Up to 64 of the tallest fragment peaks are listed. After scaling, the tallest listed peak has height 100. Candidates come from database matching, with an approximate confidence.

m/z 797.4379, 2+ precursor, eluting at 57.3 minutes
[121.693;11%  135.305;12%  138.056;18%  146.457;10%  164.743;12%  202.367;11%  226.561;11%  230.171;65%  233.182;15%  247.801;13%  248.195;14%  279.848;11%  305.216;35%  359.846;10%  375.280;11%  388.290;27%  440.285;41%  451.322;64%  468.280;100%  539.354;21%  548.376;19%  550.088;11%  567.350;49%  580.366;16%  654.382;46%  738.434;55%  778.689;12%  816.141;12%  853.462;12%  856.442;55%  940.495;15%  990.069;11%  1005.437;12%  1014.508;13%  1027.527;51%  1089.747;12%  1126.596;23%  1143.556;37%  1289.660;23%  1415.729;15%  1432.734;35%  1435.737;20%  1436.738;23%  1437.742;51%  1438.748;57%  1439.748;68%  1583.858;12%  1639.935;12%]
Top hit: [TMTpro]-YVSSDGTEK[TMTpro]
Estimated probability: 0.99
PTMs: a TMTpro tag on the N-terminus and a TMTpro tag on K9
Chemical formula: C57[13C]14H114N12[15N]4O24
Calculated mass: 1592.8543 Da
Precursor mass error: +4.4 ppm
Bond coverage: 7 of 8
Protein: Ankyrin-2 (Ank2, Q8C8R3)
Position in protein: 3848-3856
Measured neutral mass: 1592.861 Da
Order not shown by the fragments: G6-T7
Peak annotations:
[121.693;11% [?]  135.305;12% [?]  138.056;18% [?]  146.457;10% [?]  164.743;12% [?]  202.367;11% [?]  226.561;11% [?]  230.171;65% [?]  233.182;15% [?]  247.801;13% [?]  248.195;14% [?]  279.848;11% [?]  305.216;35% [cleaved tag]  359.846;10% [?]  375.280;11% [?]  388.290;27% [?]  440.285;41% [a1]  451.322;64% [y1]  468.280;100% [b1]  539.354;21% [a2]  548.376;19% [?]  550.088;11% [?]  567.350;49% [b2]  580.366;16% [y2]  654.382;46% [b3]  738.434;55% [y4]  778.689;12% [?]  816.141;12% [?]  853.462;12% [y5]  856.442;55% [b5]  940.495;15% [y6]  990.069;11% [?]  1005.437;12% [?]  1014.508;13% [b7]  1027.527;51% [y7]  1089.747;12% [?]  1126.596;23% [y8]  1143.556;37% [b8]  1289.660;23% [?]  1415.729;15% [?]  1432.734;35% [?]  1435.737;20% [?]  1436.738;23% [?]  1437.742;51% [?]  1438.748;57% [?]  1439.748;68% [?]  1583.858;12% [?]  1639.935;12% [?]]

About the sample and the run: Sample origin: Mus musculus. Sample conditions: run type: fraction series; material: hippocampus; fraction: 40. Proteins were subjected to digestion with trypsin. Setup: Orbitrap Exploris 480, HCD.